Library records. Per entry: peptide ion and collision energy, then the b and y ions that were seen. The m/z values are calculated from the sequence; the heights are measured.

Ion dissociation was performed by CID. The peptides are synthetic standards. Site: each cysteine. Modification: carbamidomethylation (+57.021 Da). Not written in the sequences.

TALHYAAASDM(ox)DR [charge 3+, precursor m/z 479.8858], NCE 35
145.5766 6 y2++
173.0921 13 b2+
175.1190 6 y1+
276.6078 7 y4++
286.1761 2 b3+
290.1459 10 y2+
293.6528 2 b5++
320.1238 88 y5++
329.1714 15 b6++
355.6423 66 y6++
364.6899 29 b7++
391.1609 58 y7++
400.2085 79 b8++
423.2350 4 b4+
426.6794 2 y8++
437.1813 23 y3+
443.7245 22 b9++
501.2380 10 b10++
508.2111 1 y9++
552.2083 48 y4+
574.7557 10 b11++
576.7405 3 y10++
586.2984 3 b5+
632.2692 3 b12++
633.2826 78 y11++
639.2403 100 y5+
657.3355 21 b6+
668.8011 3 y12++
710.2774 26 y6+
728.3726 46 b7+
781.3145 9 y7+
799.4097 37 b8+
886.4418 4 b9+

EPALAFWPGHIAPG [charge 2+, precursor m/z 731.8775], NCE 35
227.1026 3 b2+
244.1292 5 y3+
298.1397 2 b3+
357.2133 2 y4+
411.2238 4 b4+
417.7165 2 y8++
482.2609 9 b5+
494.2722 4 y5+
526.7692 8 y10++
551.2936 3 y6+
553.7745 7 b10++
583.3113 13 y11++
610.3166 14 b11++
618.8298 10 y12++
629.3293 24 b6+
645.8351 66 b12++
648.3464 100 y7+
667.3562 16 y13++
694.3615 22 b13++
815.4086 45 b7+
834.4257 55 y8+
912.4614 6 b8+
969.4828 4 b9+
981.4941 52 y9+
1052.5312 32 y10+
1106.5417 4 b10+
1165.6152 3 y11+
1219.6259 14 b11+
1236.6523 2 y12+
1290.6630 100 b12+

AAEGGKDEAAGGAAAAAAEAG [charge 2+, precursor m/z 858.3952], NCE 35
272.1241 3 b3+
347.1561 2 y4+
418.1932 5 y5+
489.2303 6 y6+
543.2465 2 b13++
560.2675 6 y7+
578.7651 3 b14++
614.2836 16 b15++
629.2889 2 b7+
631.3046 2 y8+
649.8022 28 b16++
665.8153 3 y16++
685.3207 48 b17++
720.8393 29 b18++
758.3315 4 b8+
759.3632 2 y10+
785.3606 92 b19++
787.3581 9 y19++
816.3846 15 y11+
820.8792 100 b20++
829.3687 17 b9+
887.4218 5 y12+
900.4058 23 b10+
957.4272 1 b11+
1014.4487 2 b12+
1085.4858 7 b13+
1156.5229 20 b14+
1227.5601 23 b15+
1298.5972 25 b16+
1369.6343 15 b17+
1440.6714 7 b18+

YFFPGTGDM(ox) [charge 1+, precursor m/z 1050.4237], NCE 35
439.1493 2 y4+
593.2236 100 y6+
713.3293 4 b6+
740.2920 56 y7+
770.3508 2 b7+
885.3777 7 b8+

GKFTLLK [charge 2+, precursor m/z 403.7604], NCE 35
147.1128 9 y1+
186.1237 25 b2+
260.1969 6 y2+
333.1921 6 b3+
373.2809 5 y3+
375.2496 6 y6++
434.2398 1 b4+
474.3286 16 y4+
547.3239 6 b5+
621.3970 100 y5+
660.4079 18 b6+

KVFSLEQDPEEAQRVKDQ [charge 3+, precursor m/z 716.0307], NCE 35
228.1707 2 b2+
245.1370 2 y4++
262.1034 2 y2+
375.2391 2 b3+
390.1983 4 y3+
422.7354 2 y7++
462.2711 1 b4+
487.2567 6 y8++
489.2667 3 y4+
575.3552 7 b5+
587.2930 1 b10++
600.3044 81 y10++
645.3679 5 y5+
651.8143 2 b11++
657.8179 5 y11++
687.3328 3 b12++
704.3978 8 b6+
721.8472 2 y12++
773.4265 5 y6+
786.3685 16 y13++
829.4127 7 b14++
832.4564 3 b7+
842.9105 12 y14++
844.4636 9 y7+
878.9468 15 b15++
886.4265 31 y15++
942.9943 24 b16++
947.4833 57 b8+
959.9607 100 y16++
973.5061 8 y8+
1000.5078 19 b17++
1009.4949 61 y17++
1102.5487 1 y9+
1173.5786 3 b10+
1199.6014 16 y10+
1302.6212 2 b11+
1314.6284 2 y11+

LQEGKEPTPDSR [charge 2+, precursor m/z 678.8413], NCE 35
242.1499 12 b2+
262.1510 76 y2+
336.6692 1 y6++
343.1794 1 b6++
371.1925 13 b3+
377.1779 2 y3+
428.2140 5 b4+
474.2307 19 y4+
493.7487 4 y9++
556.3090 15 b5+
558.2700 20 y10++
575.2784 4 y5+
622.2993 6 y11++
672.3311 100 y6+
685.3515 20 b6+
782.4043 1 b7+
801.3737 55 y7+
883.4520 9 b8+
929.4687 9 y8+
986.4902 34 y9+
1095.5317 68 b10+
1115.5327 27 y10+
1182.5637 2 b11+